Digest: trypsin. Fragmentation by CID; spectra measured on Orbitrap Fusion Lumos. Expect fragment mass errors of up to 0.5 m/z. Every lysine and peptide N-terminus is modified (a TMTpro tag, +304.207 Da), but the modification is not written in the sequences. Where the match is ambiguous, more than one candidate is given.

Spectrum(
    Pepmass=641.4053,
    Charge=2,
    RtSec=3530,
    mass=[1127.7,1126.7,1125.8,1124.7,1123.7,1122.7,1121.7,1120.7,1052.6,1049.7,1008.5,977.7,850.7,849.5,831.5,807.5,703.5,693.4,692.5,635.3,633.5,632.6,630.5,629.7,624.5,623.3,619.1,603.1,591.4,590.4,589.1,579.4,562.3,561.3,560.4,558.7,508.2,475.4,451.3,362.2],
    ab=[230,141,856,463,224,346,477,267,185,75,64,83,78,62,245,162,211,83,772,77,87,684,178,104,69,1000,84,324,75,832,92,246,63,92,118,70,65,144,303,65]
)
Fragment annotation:
mz,ion
451.3,y(1)
579.4,y(3)
692.5,y(4)
807.5,y(5)
362.2,b(1)
475.4,b(2)
590.4,b(3)
703.5,b(4)
831.5,b(6)
632.6,prec-H2O^2
591.4,b(3)+i
693.4,y(4)+i
Candidate: GIDIGAK
Confidence in the match: 0.95
Mods: only the fixed ones; Molecular formula: C45[13C]14H102N10[15N]4O16; Theoretical neutral mass: 1280.7949 Da; Precursor error: +0.9 ppm; Matched intensity: 39%; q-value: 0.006; Measured neutral mass: 1280.796 Da